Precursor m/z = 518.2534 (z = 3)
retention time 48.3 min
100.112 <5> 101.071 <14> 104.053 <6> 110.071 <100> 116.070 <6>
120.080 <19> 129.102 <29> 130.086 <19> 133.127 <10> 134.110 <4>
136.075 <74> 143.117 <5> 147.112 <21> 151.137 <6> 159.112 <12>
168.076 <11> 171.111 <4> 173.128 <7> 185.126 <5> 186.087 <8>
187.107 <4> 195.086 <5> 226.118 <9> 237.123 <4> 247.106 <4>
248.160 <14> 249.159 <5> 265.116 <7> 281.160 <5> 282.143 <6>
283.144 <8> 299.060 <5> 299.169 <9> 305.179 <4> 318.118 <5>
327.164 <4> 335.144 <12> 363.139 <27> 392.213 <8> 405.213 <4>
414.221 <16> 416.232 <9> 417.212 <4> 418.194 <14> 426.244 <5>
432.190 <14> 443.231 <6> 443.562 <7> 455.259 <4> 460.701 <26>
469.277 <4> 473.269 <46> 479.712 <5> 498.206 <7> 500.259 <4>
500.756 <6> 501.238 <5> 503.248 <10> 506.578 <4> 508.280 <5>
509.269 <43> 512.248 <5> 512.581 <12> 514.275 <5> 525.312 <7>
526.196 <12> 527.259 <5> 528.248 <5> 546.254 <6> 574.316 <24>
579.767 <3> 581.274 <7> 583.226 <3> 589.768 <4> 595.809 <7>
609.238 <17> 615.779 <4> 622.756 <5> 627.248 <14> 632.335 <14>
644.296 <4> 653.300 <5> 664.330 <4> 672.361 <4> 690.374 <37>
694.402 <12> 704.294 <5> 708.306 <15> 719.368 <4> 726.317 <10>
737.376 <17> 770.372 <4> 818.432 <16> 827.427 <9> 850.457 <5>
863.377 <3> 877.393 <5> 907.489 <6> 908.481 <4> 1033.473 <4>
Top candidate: [Gln->pyro-Glu]-QNHYTVHGLQSGTK (prob. 0.99)
Modified residues: cyclisation to pyroglutamate on the N-terminus | Chemical formula: C67H101N21O22 | Error: -3.0 ppm | Protein's organism: Homo sapiens | Precursor neutral mass: 1551.738 Da | Residues the ladder does not order: Q1-N2
Identified fragments: H immonium = 110.071, Y immonium = 136.075, y_7 = 690.374, y_1-H2O = 129.102, b_3 = 363.139, b_8²⁺ = 460.701, y_1 = 147.112, y_1-NH3 = 130.086, b_5-H2O = 609.238, y_8²⁺ = 414.221, b_6-H2O = 708.306, y_2 = 248.160, Q immonium = 101.071, b_7²⁺ = 432.190, b_5 = 627.248, a_3 = 335.144, p-NH3³⁺ = 512.581, b_4 = 526.196, b_6 = 726.317, y_5-NH3 = 503.248, y_8 = 827.427, y_4 = 392.213, a_4 = 498.206, b_10²⁺ = 581.274, internal YT = 265.116, y_11²⁺ = 595.809, y_12³⁺ M+1 = 443.562, y_12³⁺ = 443.231, y_2-NH3²⁺ = 116.070, b_12²⁺ = 653.300, p-H2O³⁺ = 512.248, y_10²⁺ = 514.275, internal HG = 195.086, internal GL-CO = 143.117, internal GL = 171.111, internal YT-H2O = 247.106, y_3 = 305.179, b_11-H2O²⁺ = 615.779, y_9-H2O = 908.481, internal YT-CO = 237.123, y_12²⁺ = 664.330, b_9 = 1033.473, y_8-H2O²⁺ = 405.213, y_7-H2O = 672.361, b_12-H2O²⁺ = 644.296, b_7 = 863.377
Probable co-eluting peptide: QGLYTPQTK [z=2] - b_2 = 186.087, b_3 = 299.169, y_4 = 473.269, y_5 = 574.316, y_6 = 737.376, y_7 = 850.457, y_8 = 907.489

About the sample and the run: In terms of species, the sample is from Homo sapiens. Conditions of this sample: material: cultured cells; method: SILAC triplex (light, medium, heavy), Q Exactive HCD DDA; mixed cell types: embryonic stem cells, embryonic stem cell-derived MSC, bone marrow-derived MSC; extract: cytosolic protein fraction; fraction: 11. The proteins were cleaved with trypsin. The experiment used HCD for fragmentation.